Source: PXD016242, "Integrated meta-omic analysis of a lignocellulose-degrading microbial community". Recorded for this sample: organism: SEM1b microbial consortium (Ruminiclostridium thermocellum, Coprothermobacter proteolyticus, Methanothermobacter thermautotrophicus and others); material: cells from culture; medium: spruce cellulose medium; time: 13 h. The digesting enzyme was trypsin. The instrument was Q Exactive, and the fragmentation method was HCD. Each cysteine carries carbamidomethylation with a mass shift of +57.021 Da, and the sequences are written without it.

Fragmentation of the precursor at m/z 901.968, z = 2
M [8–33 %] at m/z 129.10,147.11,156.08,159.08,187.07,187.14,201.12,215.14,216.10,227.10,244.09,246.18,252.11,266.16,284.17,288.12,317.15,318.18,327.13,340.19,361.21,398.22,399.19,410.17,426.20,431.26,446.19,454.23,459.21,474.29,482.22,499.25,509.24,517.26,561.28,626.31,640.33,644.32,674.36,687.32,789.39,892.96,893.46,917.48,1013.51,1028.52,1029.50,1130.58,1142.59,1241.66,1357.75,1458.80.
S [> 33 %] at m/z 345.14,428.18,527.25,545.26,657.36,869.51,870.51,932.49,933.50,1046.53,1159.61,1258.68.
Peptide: TGGETVVIEKDLYNHK (confident)
Mods: none | Formula: C79H127N21O27 | Backbone bonds with an ion: 14 of 15 | Species: Acetivibrio thermocellus | Neutral mass: 1801.921 Da | Order taken from the database: T1-G2
Ion assignments: y1-18 = 129.10, y1 = 147.11, b2 = 159.08, internal GE = 187.07, internal TV = 201.12, b3 = 216.10, internal GGE = 244.09, internal NH = 252.11, y2-18 = 266.16, y2 = 284.17, internal GET = 288.12, a4 = 317.15, b4-18 = 327.13, b4 = 345.14, y3 = 398.22, b5-18 = 428.18, b5 = 446.19, a6 = 517.26, b6-18 = 527.25, b6 = 545.26, y4 = 561.28, b7-18 = 626.31, b7 = 644.32, y5 = 674.36, y6 = 789.39, precursor-18^2 = 892.96, precursor-17^2 = 893.46, y7 = 917.48, y8-18 = 1028.52, y8-17 = 1029.50, y8 = 1046.53, y9-17 = 1142.59, y9 = 1159.61, y10-17 = 1241.66, y10 = 1258.68, y11 = 1357.75, y12 = 1458.80